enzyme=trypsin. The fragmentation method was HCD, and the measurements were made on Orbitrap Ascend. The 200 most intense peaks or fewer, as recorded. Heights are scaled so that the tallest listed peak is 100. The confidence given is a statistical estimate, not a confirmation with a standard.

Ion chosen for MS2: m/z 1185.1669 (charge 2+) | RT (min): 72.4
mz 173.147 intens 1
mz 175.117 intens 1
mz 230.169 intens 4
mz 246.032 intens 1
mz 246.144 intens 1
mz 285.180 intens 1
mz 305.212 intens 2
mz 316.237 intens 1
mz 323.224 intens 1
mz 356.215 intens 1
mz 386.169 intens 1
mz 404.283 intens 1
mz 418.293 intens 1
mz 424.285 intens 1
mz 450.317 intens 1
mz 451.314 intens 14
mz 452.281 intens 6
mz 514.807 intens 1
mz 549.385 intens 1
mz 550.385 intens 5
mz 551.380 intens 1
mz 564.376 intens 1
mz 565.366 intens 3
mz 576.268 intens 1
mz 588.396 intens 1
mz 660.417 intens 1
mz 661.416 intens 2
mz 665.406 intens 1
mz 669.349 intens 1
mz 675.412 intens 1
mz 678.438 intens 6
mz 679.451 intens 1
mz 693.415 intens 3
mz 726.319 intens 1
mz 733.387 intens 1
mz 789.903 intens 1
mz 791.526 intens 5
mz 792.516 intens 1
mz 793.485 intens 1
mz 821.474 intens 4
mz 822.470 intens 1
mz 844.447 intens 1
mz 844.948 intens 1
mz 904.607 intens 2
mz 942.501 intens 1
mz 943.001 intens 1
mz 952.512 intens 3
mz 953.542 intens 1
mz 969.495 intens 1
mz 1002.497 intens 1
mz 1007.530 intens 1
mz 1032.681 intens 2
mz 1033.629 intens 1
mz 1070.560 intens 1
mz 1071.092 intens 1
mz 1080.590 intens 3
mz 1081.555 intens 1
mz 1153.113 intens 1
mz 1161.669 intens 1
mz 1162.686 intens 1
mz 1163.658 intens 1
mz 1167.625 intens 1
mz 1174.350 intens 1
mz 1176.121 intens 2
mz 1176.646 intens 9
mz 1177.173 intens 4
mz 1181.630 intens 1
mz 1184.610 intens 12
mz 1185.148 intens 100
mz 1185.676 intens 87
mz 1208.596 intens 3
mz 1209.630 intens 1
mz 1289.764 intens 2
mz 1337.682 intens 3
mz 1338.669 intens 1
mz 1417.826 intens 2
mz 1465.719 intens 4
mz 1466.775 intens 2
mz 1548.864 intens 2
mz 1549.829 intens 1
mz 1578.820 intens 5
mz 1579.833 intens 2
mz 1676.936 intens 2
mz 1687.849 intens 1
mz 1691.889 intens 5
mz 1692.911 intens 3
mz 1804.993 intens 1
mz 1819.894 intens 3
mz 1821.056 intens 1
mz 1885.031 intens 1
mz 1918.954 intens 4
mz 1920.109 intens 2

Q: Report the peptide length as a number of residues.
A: It has 14 residues.

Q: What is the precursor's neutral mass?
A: That works out to 2368.319 Da: (m/z − 1.00728) × 2.

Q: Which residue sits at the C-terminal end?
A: Lysine, written K.

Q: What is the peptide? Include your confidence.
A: [TMTpro]-FLQQMQQEQIIQVK[TMTpro]
Certainty: almost certain, 99%

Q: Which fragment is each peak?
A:
| m/z | ion |
|---|---|
| 451.314 | y1 |
| 1176.646 | prec-NH3^2 |
| 678.438 | y3 |
| 452.281 | b1 |
| 791.526 | y4 |
| 1578.820 | b10 |
| 550.385 | y2 |
| 1691.889 | b11 |
| 821.474 | b4 |
| 1465.719 | b9 |
| 565.366 | b2 |
| 952.512 | b5 |
| 693.415 | b3 |
| 1080.590 | b6 |
| 1337.682 | b8 |
| 1579.833 | b10 isotope |
| 305.212 | whole tag |
| 1032.681 | y6 |
| 1417.826 | y9 |
| 904.607 | y5 |
| 1548.864 | y10 |
| 1676.936 | y11 |
| 661.416 | y3-NH3 |
| 1289.764 | y8 |
| 1804.993 | y12 |
| 822.470 | b4 isotope |
| 424.285 | a1 |
| 793.485 | a4 |
| 675.412 | b3-H2O |

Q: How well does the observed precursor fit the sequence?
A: The error is -10.2 ppm, given a calculated m/z of 1185.1790.

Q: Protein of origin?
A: Eukaryotic translation initiation factor 2D (EIF2D, P41214, Homo sapiens), residues 320 to 333.